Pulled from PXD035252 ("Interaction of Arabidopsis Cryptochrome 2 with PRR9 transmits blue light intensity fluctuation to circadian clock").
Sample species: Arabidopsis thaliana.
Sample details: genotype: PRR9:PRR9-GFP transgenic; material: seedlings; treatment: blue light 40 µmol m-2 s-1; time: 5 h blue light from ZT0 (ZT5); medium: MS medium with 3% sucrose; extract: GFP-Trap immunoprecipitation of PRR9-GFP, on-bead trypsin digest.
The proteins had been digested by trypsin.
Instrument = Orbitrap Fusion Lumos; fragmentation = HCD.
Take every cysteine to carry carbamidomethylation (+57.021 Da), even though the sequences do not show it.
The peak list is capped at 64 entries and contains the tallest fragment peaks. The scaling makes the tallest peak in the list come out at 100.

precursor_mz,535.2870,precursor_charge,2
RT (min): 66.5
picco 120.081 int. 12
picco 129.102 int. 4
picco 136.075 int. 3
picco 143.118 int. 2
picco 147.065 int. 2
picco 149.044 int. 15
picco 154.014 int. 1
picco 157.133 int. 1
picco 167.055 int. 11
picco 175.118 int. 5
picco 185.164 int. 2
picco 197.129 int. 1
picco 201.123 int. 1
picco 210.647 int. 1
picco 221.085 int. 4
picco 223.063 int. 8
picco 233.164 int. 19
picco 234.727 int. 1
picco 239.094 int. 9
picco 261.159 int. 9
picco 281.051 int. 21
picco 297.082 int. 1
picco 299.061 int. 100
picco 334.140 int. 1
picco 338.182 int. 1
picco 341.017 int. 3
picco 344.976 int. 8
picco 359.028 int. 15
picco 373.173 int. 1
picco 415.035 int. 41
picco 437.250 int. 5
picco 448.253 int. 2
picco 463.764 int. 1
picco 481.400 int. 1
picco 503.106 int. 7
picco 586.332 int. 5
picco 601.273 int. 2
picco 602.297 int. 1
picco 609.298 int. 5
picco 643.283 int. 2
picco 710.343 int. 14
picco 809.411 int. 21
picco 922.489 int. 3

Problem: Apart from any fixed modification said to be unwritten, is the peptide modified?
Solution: No, nothing to report.

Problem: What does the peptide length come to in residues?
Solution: Length: 9 residues.

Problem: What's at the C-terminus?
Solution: The residue is arginine (R).

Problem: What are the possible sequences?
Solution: FLVTGDVYR
P(correct): 0.99

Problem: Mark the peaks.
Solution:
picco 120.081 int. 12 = imm(F)
picco 129.102 int. 4 = n/a
picco 136.075 int. 3 = imm(Y)
picco 143.118 int. 2 = n/a
picco 147.065 int. 2 = n/a
picco 149.044 int. 15 = n/a
picco 154.014 int. 1 = n/a
picco 157.133 int. 1 = n/a
picco 167.055 int. 11 = n/a
picco 175.118 int. 5 = y1
picco 185.164 int. 2 = n/a
picco 197.129 int. 1 = n/a
picco 201.123 int. 1 = n/a
picco 210.647 int. 1 = n/a
picco 221.085 int. 4 = n/a
picco 223.063 int. 8 = n/a
picco 233.164 int. 19 = a2
picco 234.727 int. 1 = n/a
picco 239.094 int. 9 = n/a
picco 261.159 int. 9 = b2
picco 281.051 int. 21 = n/a
picco 297.082 int. 1 = n/a
picco 299.061 int. 100 = n/a
picco 334.140 int. 1 = n/a
picco 338.182 int. 1 = y2
picco 341.017 int. 3 = n/a
picco 344.976 int. 8 = n/a
picco 359.028 int. 15 = n/a
picco 373.173 int. 1 = internal-VTGD
picco 415.035 int. 41 = n/a
picco 437.250 int. 5 = y3
picco 448.253 int. 2 = n/a
picco 463.764 int. 1 = n/a
picco 481.400 int. 1 = n/a
picco 503.106 int. 7 = n/a
picco 586.332 int. 5 = n/a
picco 601.273 int. 2 = n/a
picco 602.297 int. 1 = n/a
picco 609.298 int. 5 = y5
picco 643.283 int. 2 = n/a
picco 710.343 int. 14 = y6
picco 809.411 int. 21 = y7
picco 922.489 int. 3 = y8